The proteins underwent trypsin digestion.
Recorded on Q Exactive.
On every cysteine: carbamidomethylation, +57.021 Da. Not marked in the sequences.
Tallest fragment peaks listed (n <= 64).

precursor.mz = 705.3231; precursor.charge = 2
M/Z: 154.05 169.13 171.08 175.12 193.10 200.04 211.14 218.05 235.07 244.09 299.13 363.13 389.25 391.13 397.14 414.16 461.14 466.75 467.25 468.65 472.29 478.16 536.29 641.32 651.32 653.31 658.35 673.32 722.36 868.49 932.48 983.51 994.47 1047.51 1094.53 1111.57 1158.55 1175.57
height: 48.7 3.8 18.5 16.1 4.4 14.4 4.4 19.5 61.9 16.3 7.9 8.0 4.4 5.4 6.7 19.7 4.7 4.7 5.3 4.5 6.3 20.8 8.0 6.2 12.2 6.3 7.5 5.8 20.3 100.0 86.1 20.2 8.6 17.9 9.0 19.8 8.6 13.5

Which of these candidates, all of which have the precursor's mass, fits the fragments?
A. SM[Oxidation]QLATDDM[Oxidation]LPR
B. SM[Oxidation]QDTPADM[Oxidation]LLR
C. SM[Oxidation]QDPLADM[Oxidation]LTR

Candidate C.

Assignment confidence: very high
Peak annotations:
- 868.49: y8-CH4SO
- 932.48: y8
- 235.07: b2
- 478.16: b4
- 722.36: y6
- 983.51: y9-CH4SO
- 1111.57: y10-CH4SO
- 414.16: b4-CH4SO
- 171.08: b2-CH4SO
- 1047.51: y9
- 244.09: QD internal
- 175.12: y1
- 1175.57: y10
- 651.32: y5
- 1158.55: y10-NH3
- 536.29: y4
- 363.13: b3
- 299.13: b3-CH4SO
- 658.35: y6-CH4SO
- 673.32: p-CH4SO^2+
- 391.13: M[Oxidation]QD internal
- 466.75: y8^2+
- 389.25: y3
- 211.14: PL internal